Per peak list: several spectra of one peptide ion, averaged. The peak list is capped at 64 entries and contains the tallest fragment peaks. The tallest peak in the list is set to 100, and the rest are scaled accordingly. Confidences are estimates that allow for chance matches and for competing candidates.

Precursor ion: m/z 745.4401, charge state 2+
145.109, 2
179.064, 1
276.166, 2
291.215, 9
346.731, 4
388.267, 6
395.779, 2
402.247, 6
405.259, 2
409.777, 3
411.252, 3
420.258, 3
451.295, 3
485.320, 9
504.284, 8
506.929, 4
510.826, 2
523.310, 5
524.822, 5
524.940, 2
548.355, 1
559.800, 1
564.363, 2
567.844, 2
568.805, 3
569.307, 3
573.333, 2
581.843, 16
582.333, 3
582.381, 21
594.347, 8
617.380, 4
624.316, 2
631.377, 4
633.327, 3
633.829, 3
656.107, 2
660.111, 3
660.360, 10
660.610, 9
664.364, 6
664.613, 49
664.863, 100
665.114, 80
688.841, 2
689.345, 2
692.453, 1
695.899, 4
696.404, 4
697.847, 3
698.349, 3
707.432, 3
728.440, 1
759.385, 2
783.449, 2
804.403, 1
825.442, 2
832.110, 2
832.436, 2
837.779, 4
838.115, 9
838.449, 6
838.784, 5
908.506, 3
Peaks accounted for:
  145.109 whole tag
  291.215 y_1+
  388.267 y_2+
  485.320 y_3+
  523.310 b_3+
  564.363 y_4-H2O+
  594.347 b_4+
  707.432 b_5+
  783.449 y_6+
  908.506 b_7+
Candidate peptides:
1. [iTRAQ4plex]-HIQAISNPPPK[iTRAQ4plex] (90%)
Explained intensity: 10%; Protein's organism: Plasmodium falciparum; Order not fixed by the main ion series: H1-Q3, S6-N7

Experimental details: The sample is from Plasmodium falciparum. Fragmentation: HCD.